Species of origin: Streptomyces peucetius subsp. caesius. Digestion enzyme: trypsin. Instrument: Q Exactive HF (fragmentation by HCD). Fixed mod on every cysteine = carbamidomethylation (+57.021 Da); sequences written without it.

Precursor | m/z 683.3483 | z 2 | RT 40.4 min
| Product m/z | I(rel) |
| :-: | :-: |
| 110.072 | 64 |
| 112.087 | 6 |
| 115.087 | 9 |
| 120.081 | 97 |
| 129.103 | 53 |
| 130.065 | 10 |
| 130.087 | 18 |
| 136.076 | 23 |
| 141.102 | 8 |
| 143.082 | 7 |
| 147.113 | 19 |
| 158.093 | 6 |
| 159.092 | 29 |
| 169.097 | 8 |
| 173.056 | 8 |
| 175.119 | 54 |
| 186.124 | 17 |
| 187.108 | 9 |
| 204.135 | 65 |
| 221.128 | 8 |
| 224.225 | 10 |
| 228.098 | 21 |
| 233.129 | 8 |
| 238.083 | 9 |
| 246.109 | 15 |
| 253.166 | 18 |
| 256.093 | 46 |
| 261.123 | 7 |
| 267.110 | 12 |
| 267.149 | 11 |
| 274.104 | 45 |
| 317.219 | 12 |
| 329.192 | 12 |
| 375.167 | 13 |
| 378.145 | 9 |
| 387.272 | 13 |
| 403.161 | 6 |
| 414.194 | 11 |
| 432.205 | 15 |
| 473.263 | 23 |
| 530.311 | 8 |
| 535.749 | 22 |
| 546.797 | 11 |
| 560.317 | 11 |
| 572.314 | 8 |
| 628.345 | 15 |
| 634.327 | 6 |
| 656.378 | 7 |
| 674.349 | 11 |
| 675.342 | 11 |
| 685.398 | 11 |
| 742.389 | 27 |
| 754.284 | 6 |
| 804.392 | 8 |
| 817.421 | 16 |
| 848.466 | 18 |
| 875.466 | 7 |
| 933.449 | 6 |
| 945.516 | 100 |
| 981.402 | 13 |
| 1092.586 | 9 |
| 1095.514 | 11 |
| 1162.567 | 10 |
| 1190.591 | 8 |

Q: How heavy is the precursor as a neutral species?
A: Mass (neutral) 1364.682 Da, computed as (m/z − 1.00728) × 2.

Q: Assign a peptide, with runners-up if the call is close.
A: DGTFPYLRPDGK
Confidence in the match: confident
Other contenders: n/a

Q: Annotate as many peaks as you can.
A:
y_1 147.11
y_2 204.14
y_5 572.31
y_6 685.40
y_7 848.47
y_8 945.52
y_8²⁺ 473.26
y_9 1092.59
y_9²⁺ 546.80
b_2 173.06
b_3 274.10
y_1-H2O 129.10
y_1-NH3 130.09
y_2-H2O 186.12
y_2-NH3 187.11
b_3-H2O 256.09
b_4-H2O 403.16
b_8-NH3 933.45
a_3 246.11
int PY-CO 233.13
int PY 261.12
int PYLR 530.31
int PYLRPD 742.39
immonium R-NH3 112.09
immonium F 120.08
immonium Y 136.08
Likely interfering peptide: FFHEEDGWIGK, charge 2, m/z 682.82; its peaks: y_3 317.22, b_3 432.21, y_5 560.32, y_7 804.39